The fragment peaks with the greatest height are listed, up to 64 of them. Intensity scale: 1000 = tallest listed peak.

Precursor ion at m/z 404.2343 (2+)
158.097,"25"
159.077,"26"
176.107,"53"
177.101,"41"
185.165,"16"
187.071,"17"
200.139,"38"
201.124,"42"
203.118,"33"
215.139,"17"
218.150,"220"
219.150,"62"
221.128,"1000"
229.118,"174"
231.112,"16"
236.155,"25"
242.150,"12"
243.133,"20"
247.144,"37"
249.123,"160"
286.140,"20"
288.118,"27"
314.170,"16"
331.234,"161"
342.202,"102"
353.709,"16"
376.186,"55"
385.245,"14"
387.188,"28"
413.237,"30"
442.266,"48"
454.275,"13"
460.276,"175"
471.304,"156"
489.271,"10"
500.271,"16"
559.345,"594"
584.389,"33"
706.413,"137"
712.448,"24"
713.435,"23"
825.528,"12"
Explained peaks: y2 = 218.150 | y3 = 331.234 | y4 = 460.276 | y5 = 559.345 | y6 = 706.413 | y6++ = 353.709 | b2 = 249.123 | y2-H2O = 200.139 | y2-NH3 = 201.124 | y4-H2O = 442.266 | b2-H2O = 231.112 | a2 = 221.128 | int EL-CO = 215.139 | int FV-CO = 219.150 | int VE = 229.118 | int EL = 243.133 | int FV = 247.144 | int ELA = 314.170 | int VEL = 342.202 | int FVE = 376.186 | int VELA = 413.237 | int FVEL = 489.271
ID: TFVELAK - 50% / TFVEIAK - 50%
Mass alone cannot separate the I and L versions.

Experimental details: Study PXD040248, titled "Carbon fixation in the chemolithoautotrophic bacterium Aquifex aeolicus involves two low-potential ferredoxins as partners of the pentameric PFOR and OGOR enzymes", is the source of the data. The sample analysed here came from Aquifex aeolicus. Experimental condition: strain: VF5; material: cells; medium: SME mineral medium with H2/CO2 and thiosulfate; time: late exponential phase; extract: soluble fraction. Protease: trypsin. Acquisition details: instrument Q Exactive, fragmentation HCD.